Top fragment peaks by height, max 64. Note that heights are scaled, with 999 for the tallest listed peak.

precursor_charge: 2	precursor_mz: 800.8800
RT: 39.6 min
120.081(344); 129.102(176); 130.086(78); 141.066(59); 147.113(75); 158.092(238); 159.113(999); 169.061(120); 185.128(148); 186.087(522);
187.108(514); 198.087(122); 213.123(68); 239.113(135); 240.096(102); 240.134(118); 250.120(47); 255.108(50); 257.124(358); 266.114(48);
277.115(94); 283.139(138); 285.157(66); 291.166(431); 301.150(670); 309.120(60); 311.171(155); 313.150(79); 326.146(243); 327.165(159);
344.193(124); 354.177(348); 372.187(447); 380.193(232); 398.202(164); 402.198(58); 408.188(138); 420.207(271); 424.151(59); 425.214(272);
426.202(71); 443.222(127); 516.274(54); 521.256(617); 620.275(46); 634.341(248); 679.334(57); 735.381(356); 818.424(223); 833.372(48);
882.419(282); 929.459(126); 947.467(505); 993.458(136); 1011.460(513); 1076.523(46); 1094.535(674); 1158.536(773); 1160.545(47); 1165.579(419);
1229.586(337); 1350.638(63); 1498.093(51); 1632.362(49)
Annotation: y1 = 147.11, y3 = 291.17, y4 = 420.21, y5 = 521.26, y6 = 634.34, y7 = 735.38, y8 = 882.42, y9 = 1011.46, y10 = 1158.54, y11 = 1229.59, b2 = 187.11, b3 = 301.15, b4 = 372.19, b5 = 443.22, y1-H2O = 129.10, y1-NH3 = 130.09, y4-H2O = 402.20, y8-CH4SO = 818.42, y9-CH4SO = 947.47, y9-H2O = 993.46, y10-CH4SO = 1094.54, y11-CH4SO = 1165.58, b3-H2O = 283.14, b4-H2O = 354.18, b5-H2O = 425.21, b5-NH3 = 426.20, a2 = 159.11, a4 = 344.19, internal NA-CO = 158.09, internal NA = 186.09, internal NAA = 257.12, internal VNA = 285.16, internal FEM[Oxidation] = 424.15, imm. F = 120.08
Peptide candidates:
1. SVNAAFEM[Oxidation]TLTEGSK: 0.99
Chemical formula: C67H109N17O26S
Precursor mass error: +0.3 ppm
Share of listed intensity explained: 80%
Bonds covered: 12 of 14
Species: Homo sapiens
Measured neutral mass: 1599.745 Da
Residues the ladder does not order: S1-V2, G13-S14

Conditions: The material is from Homo sapiens. Fragmented using HCD.